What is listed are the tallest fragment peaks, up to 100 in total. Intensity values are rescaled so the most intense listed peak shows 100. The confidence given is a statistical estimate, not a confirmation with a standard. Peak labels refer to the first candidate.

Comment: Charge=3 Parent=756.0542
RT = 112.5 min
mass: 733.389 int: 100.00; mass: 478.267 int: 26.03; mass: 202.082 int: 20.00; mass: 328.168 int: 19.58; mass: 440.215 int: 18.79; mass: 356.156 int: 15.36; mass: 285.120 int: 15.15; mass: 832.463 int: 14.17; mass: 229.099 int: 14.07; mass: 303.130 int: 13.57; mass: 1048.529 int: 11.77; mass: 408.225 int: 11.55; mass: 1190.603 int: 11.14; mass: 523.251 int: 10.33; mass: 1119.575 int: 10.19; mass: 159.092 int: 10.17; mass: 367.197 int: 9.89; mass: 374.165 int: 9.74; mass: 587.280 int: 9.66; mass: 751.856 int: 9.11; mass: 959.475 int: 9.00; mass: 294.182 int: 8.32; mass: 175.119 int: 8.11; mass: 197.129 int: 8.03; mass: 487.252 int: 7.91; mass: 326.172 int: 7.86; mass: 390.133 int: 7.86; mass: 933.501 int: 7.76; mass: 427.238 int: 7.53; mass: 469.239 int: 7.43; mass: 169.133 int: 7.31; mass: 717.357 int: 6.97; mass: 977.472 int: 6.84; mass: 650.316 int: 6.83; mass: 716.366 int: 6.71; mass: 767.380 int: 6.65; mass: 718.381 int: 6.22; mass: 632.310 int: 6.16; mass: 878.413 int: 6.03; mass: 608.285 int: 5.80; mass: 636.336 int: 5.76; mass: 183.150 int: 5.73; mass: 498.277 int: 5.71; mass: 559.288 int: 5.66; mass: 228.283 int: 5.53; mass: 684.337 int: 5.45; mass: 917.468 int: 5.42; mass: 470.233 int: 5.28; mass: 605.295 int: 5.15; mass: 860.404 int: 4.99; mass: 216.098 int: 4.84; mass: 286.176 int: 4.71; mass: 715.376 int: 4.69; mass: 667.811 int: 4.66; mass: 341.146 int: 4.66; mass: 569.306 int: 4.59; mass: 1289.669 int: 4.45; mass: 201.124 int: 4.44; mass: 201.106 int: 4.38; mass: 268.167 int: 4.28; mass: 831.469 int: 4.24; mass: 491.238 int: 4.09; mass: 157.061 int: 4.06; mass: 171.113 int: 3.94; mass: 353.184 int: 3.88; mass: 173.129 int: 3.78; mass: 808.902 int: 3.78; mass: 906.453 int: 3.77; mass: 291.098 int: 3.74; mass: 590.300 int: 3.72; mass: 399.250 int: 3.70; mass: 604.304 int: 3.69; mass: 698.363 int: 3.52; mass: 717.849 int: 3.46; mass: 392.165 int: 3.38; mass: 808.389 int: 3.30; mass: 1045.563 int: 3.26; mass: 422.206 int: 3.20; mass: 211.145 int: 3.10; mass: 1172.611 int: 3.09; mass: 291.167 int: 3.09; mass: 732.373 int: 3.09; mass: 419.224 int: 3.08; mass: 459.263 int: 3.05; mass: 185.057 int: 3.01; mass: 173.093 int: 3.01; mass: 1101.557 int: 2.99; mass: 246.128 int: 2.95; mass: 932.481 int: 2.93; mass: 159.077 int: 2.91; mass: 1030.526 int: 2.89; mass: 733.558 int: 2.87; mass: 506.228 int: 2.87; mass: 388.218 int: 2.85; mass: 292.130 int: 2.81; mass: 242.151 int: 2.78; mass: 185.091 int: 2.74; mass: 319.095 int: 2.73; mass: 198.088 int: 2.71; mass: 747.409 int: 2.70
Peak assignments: 294.182: y2+; 408.225: y3+; 523.251: y4+; 636.336: y5+; 733.389: y6+; 367.197: y6++; 832.463: y7+; 933.501: y8+; 1048.529: y9+; 1119.575: y10+; 1190.603: y11+; 1289.669: y12+; 202.082: b2+; 303.130: b3+; 374.165: b4+; 487.252: b5+; 650.316: b6+; 878.413: b8+; 977.472: b9+; 506.228: y4-NH3+; 715.376: y6-H2O+; 716.366: y6-NH3+; 1030.526: y9-H2O+; 1101.557: y10-H2O+; 1172.611: y11-H2O+; 185.057: b2-NH3+; 285.120: b3-H2O+; 356.156: b4-H2O+; 469.239: b5-H2O+; 632.310: b6-H2O+; 860.404: b8-H2O+; 959.475: b9-H2O+; 169.133: int VP-CO; 171.113: int VA; 173.093: int TA; 173.129: int TV-CO; 183.150: int PL-CO; 197.129: int VP; 198.088: int NT-H2O; 201.106: int PM-CO; 201.124: int TV; 211.145: int PL; 216.098: int NT; 229.099: int PM; 242.151: int VAA; 268.167: int TAL-H2O; 286.176: int TAL; 326.172: int PLD; 328.168: int PMV; 392.165: int YPM; 427.238: int PMVV; 440.215: int PLDN; 498.277: int PMVVA; 587.280: int PLDNF
Top hit: SNTALYPMVVAADTVPLDNFK (99%)
Error: +2.5 ppm
Share of listed intensity explained: 69%
Bond coverage: 17 of 20
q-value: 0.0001
Source protein: Vanin C-terminal domain-containing protein (A0A8R2M9T4)
Protein's organism: Bombyx mori

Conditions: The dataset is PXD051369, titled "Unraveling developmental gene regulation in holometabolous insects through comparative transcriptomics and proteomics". This sample is of Bombyx mori origin. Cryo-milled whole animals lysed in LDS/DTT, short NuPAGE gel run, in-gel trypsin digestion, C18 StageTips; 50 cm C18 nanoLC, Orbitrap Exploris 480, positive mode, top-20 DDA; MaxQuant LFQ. Experimental condition: material: whole animal; time: egg, freshly laid (white); stage: egg. The digesting enzyme was trypsin. Note that the data were acquired on Orbitrap Exploris 480 with HCD fragmentation.